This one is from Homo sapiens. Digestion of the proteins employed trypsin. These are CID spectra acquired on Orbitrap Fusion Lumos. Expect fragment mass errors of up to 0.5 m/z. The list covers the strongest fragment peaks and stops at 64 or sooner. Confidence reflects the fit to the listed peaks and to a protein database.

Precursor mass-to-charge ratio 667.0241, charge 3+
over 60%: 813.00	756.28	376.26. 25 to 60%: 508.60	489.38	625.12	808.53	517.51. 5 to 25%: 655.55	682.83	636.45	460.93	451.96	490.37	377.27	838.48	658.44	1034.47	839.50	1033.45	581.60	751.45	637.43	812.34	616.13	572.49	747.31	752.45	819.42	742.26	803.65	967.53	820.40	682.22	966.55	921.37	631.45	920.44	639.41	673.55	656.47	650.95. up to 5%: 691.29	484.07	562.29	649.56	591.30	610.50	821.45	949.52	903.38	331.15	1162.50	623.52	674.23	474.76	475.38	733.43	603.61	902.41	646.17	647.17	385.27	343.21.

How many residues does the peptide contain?
Residues: 13.

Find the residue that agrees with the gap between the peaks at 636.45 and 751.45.
With a residue mass of 115.03, aspartate (D) matches the gap of 115.00.

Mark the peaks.
ion	m/z
y1	376.26
y2	489.38
y3	636.45
y4	751.45
y5	838.48
y6	966.55
b3	562.29
b4	691.29
b5	819.42
b6	920.44
b6 2+	460.93
b7	1033.45
b7 2+	517.51
b8 2+	581.60
b9 2+	625.12
b11 2+	756.28
b12 2+	812.34
y4-H2O	733.43
y6-NH3	949.52
b6-H2O	902.41
b6-NH3	903.38
b6-H2O 2+	451.96
b7-H2O 2+	508.60
b8-H2O 2+	572.49
b11-H2O 2+ or b11-NH3 2+	747.31
y1 isotope	377.27
y2 isotope	490.37

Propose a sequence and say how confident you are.
[TMT6plex]-C[Carbamidomethyl]TAEQTLQSDFLK[TMT6plex]
Estimated confidence: near certain, 99%

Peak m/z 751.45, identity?
The ion y4 gives the peak at m/z 751.45; it corresponds to the last 4 residues (DFLK), charge 1+.